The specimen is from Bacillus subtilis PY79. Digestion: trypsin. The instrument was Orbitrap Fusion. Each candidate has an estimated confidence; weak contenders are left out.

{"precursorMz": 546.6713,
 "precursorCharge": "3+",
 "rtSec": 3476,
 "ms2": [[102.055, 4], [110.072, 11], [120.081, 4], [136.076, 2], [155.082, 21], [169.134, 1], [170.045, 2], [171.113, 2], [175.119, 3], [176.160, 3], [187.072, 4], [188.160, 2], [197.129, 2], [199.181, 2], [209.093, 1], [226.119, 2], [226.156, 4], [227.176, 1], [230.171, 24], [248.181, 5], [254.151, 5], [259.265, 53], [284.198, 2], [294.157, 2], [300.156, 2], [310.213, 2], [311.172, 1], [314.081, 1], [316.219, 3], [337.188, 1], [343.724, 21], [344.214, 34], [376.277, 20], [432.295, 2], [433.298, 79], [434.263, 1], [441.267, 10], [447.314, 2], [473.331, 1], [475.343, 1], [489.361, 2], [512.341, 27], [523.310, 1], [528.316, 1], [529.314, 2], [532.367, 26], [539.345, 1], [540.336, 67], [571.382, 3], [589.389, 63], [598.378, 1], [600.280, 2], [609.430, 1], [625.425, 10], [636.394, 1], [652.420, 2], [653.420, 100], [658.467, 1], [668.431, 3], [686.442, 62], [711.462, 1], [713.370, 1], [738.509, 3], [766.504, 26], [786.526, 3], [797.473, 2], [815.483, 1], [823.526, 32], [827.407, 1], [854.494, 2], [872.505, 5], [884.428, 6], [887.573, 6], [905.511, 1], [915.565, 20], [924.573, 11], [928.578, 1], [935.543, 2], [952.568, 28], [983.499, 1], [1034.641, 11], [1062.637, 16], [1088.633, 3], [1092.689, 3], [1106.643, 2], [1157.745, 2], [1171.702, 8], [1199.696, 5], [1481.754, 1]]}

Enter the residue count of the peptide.
Residue count: 12.

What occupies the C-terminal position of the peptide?
K = lysine.

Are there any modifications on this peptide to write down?
Yes, list a TMT 6/10/11-plex tag on the N-terminus and a TMT 6/10/11-plex tag on K12.

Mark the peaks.
102.055 (immonium E), 155.082 (internal PG), 169.134 (internal PV-CO), 171.113 (internal IG), 187.072 (internal GE), 197.129 (internal PV), 199.181 (internal LI-CO), 227.176 (internal LI), 230.171 (intact tag), 254.151 (internal PGV), 284.198 (internal LIG), 300.156 (internal IGE), 310.213 (internal PVL), 311.172 (internal PGVG), 316.219 (a1), 343.724 (y5++), 344.214 (b1), 376.277 (y1), 433.298 (y2), 441.267 (b2), 512.341 (a3), 523.310 (b3-NH3), 532.367 (y3), 540.336 (b3), 571.382 (y4-H2O), 589.389 (y4), 625.425 (a4), 636.394 (b4-NH3), 653.420 (b4), 686.442 (y5), 738.509 (a5), 766.504 (b5), 797.473 (y6-H2O), 815.483 (y6), 823.526 (b6), 854.494 (y7-H2O), 872.505 (y7), 924.573 (a7), 935.543 (b7-NH3), 952.568 (b7), 1088.633 (b9-H2O), 1106.643 (b9)

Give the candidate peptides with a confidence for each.
[TMT6plex]-NPVLIGEPGVGK[TMT6plex], probability 99%

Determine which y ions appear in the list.
y1, y2, y3, y4, y5, y6 and y7.

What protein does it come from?
ATP-dependent Clp protease ATP-binding subunit ClpE (clpE, O31673), residues 114 to 125 (other genes whose proteins hold it: 1).

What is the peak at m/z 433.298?
m/z 433.298, ion y2, the last 2 residues (GK), charge 1+.

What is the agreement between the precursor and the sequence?
Using the theoretical m/z of 546.6712, one obtains an error of +0.2 ppm.